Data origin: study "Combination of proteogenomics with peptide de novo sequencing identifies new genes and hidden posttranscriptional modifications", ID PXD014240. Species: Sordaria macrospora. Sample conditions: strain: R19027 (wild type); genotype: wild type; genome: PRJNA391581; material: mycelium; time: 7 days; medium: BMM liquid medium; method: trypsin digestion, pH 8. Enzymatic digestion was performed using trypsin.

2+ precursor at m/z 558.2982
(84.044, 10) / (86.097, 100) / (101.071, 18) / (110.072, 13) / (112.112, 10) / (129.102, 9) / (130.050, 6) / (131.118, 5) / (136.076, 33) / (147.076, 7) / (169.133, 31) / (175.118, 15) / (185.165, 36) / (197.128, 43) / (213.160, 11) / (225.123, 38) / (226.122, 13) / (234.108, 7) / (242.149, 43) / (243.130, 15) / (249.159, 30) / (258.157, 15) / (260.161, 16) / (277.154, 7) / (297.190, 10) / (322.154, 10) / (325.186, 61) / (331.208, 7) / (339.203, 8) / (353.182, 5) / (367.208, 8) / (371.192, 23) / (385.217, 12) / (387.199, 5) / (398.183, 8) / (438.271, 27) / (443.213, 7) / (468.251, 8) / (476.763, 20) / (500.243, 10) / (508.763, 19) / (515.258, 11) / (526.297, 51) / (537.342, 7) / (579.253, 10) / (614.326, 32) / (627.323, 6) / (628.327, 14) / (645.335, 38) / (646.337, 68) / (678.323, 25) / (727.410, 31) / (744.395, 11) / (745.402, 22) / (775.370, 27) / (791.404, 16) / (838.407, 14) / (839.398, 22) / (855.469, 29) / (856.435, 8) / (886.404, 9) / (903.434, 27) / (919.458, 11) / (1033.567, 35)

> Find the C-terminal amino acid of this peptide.
Arginine (R)

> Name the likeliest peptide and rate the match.
1. VLQEEWGVR | very high, 99%

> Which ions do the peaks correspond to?
- 84.04: immonium E-H2O
- 86.10: immonium L/I
- 101.07: immonium Q
- 175.12: y1
- 185.17: a2
- 213.16: b2
- 331.21: y3
- 353.18: LQE-H2O internal
- 371.19: LQE internal
- 443.21: y7-H2O^2+
- 500.24: y8-NH3^2+
- 508.76: y8^2+
- 628.33: y5-H2O
- 646.34: y5
- 775.37: y6
- 886.40: y7-NH3
- 903.43: y7

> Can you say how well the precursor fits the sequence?
Using the theoretical m/z of 558.2958, one obtains an error of +4.2 ppm.

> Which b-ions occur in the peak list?
b2.